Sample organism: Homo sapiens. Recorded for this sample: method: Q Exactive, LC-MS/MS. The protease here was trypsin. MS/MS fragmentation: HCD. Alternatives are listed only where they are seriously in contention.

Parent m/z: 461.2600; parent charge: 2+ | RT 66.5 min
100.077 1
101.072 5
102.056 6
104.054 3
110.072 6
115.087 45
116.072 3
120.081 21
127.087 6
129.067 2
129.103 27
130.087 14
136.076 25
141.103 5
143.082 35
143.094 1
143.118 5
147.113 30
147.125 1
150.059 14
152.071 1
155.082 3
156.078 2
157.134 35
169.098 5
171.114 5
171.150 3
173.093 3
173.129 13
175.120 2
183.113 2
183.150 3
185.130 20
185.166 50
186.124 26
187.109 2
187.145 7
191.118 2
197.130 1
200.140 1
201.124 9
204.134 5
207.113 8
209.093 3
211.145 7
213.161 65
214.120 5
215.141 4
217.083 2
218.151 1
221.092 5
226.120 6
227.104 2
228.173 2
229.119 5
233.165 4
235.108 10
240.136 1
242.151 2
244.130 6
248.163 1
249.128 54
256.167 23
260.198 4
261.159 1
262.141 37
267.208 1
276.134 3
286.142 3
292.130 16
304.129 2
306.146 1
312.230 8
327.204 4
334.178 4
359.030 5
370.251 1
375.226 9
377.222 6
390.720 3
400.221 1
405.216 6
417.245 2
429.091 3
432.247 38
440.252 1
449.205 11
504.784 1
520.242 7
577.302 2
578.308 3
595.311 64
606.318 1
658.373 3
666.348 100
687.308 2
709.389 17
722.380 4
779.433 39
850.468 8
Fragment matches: 666.348 is y(6); 595.311 is y(5); 115.087 is a(2); 779.433 is y(7); 432.247 is y(4); 143.082 is b(2); 147.113 is y(1); 129.103 is y(1)-H2O; 186.124 is y(2)-H2O; 136.076 is imm(Y); 256.167 is b(3); 130.087 is y(1)-NH3; 449.205 is internal-YN(+0.98)LG; 850.468 is y(8); 204.134 is y(2); 327.204 is b(4); 286.142 is internal-N(+0.98)LG; 228.173 is a(3); 187.109 is y(2)-NH3
Hits:
- AALAYN(+0.98)LGK 99%
Modified residues: deamidation on N6
Precursor error: +9.4 ppm
Bond coverage: 7 of 8
Protein's organism: Homo sapiens
Precursor neutral mass: 920.505 Da